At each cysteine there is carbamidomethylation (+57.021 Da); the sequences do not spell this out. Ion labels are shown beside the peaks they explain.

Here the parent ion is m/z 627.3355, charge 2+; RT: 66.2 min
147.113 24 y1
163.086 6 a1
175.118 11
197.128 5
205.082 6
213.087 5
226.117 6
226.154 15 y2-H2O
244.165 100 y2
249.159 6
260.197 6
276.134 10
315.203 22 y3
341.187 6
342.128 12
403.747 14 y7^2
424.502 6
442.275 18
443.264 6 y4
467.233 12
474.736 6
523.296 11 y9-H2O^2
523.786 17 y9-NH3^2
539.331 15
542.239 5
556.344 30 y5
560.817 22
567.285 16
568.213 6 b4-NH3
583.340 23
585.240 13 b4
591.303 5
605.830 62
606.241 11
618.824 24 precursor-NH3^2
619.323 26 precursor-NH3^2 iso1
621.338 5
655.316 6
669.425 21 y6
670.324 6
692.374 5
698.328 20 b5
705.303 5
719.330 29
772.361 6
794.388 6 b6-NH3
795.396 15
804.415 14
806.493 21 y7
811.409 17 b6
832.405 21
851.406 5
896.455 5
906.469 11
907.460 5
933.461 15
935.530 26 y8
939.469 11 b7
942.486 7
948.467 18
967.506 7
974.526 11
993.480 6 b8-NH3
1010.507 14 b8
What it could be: {"[Carbamyl]-FQEHIIQAPK": "confident"}
Mods: carbamylation on the N-terminus
Molecular formula: C57H88N16O16
Theoretical neutral mass: 1252.6564 Da
Precursor error: +0.0 ppm
Intensity explained: 49%
Source protein: Cysteine and histidine-rich domain-containing protein 1 (CHORDC1, Q9UHD1)
Location: 92-101
Species: Homo sapiens
Precursor neutral mass: 1252.656 Da
Stretches of unproven order: F1-Q2

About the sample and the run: Sample species: Homo sapiens. Sample conditions: strain: NB4; material: cells; medium: RPMI-1640; method: label-free nanoLC-MS/MS, Q Exactive, Top10 HCD. Protease for the digest: trypsin. The method of fragmentation was HCD.